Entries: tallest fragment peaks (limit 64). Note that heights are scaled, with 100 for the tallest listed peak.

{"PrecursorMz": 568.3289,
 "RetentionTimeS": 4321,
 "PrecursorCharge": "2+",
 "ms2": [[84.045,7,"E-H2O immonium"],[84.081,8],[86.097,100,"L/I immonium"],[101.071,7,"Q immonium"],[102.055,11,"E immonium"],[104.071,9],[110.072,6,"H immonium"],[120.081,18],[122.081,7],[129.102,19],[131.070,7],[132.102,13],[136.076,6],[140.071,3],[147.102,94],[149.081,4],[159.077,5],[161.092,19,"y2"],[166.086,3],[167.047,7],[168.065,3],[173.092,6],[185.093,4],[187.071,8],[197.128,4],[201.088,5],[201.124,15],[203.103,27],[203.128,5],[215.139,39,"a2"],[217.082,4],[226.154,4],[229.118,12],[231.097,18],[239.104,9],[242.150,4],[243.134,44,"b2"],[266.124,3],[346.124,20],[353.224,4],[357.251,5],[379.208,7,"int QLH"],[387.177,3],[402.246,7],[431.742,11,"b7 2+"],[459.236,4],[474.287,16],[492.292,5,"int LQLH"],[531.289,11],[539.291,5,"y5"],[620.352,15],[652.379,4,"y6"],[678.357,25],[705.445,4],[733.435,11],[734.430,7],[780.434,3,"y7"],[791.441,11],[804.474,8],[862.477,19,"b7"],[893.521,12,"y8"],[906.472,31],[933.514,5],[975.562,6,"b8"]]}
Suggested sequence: LELQLHQIAA
Conf.: very high, 99%
Elemental formula: C51H86N14O15 | Error: +3.1 ppm | Backbone bonds with an ion: 6 of 9 | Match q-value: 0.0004 | Species: Homo sapiens | Stretches of unproven order: L1-E2, H6-Q7
Another precursor seems to contribute: TEDLFENRL, charge 2, m/z 568.78; its peaks: y1 = 132.102, b2 = 231.097, b3 = 346.124, y3 = 402.246, y4 = 531.289, y5 = 678.357, y6 = 791.441, y7 = 906.472

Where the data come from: The sample material stems from Homo sapiens. Sample details: strain: HMy2.C1R transfected with HLA-B*40:02; material: B lymphoblastoid cells; extract: HLA class I-bound peptides (W6/32 immunoaffinity, acid elution). The samples were not digested with a protease. Which instrument and fragmentation? Q Exactive and HCD.